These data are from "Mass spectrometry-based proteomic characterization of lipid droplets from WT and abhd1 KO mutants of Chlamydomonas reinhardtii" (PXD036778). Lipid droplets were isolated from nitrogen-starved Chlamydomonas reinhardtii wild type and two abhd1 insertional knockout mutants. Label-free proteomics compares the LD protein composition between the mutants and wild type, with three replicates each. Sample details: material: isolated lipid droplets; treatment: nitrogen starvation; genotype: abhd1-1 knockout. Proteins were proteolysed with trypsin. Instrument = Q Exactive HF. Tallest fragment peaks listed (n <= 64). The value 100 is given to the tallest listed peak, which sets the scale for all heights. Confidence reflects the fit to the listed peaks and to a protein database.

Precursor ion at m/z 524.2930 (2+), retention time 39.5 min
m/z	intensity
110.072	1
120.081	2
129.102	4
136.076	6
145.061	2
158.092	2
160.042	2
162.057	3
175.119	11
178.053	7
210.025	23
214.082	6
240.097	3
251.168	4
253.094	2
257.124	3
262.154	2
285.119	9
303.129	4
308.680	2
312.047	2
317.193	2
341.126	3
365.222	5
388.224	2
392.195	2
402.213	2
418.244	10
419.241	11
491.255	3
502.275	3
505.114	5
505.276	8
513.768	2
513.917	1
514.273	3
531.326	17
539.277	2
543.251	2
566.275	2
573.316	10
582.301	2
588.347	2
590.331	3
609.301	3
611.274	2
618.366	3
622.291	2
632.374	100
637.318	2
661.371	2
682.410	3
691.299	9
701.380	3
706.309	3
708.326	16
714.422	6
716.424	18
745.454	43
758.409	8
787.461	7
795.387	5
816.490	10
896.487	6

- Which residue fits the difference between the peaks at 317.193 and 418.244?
  The two peaks differ by 101.051; this matches threonine (T), residue mass 101.048.

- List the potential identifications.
  SGSAITITAAR (0.99)

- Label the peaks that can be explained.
  145.06 b2, 158.09 y1-NH3, 175.12 y1, 214.08 b3-H2O, 285.12 b4-H2O, 303.13 b4, 317.19 y3, 418.24 y4, 531.33 y5, 632.37 y6, 745.45 y7, 816.49 y8